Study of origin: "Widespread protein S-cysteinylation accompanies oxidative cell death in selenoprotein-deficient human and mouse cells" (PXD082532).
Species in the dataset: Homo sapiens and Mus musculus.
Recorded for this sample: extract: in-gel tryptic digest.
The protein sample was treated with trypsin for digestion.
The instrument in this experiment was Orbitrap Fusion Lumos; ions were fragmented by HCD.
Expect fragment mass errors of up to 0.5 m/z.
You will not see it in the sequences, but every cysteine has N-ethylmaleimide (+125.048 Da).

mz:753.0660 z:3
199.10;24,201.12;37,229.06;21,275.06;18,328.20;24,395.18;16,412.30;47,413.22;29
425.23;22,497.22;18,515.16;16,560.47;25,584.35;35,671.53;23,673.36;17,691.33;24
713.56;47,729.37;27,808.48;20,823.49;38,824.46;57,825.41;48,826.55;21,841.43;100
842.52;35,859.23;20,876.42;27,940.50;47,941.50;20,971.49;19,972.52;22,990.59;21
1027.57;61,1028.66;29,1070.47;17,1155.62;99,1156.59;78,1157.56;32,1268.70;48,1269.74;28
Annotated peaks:
  841.43 y6
  1155.62 y10
  1156.59 y10 isotope
  1027.57 y8
  824.46 y6-NH3
  1268.70 y11
  713.56 y5
  940.50 y7
  823.49 y6-H2O
  584.35 y4
  842.52 y6 isotope
  1028.66 y8 isotope
  1269.74 y11 isotope
  876.42 b8
  199.10 b2-H2O
  691.33 b6 or y12^2+
  972.52 b9-NH3
  941.50 y7 isotope
  971.49 b9-H2O
  673.36 b6-H2O
Peptide candidates:
#1 ESLTFLANLLGASVQEYFVR [90%]
PTMs: none | Error: -1.3 ppm | Explained intensity: 63% | Cleavages seen: 8 of 19 | Measured neutral mass: 2256.176 Da | Residues the ladder does not order: E1-N8, G11-A12, Y17-R20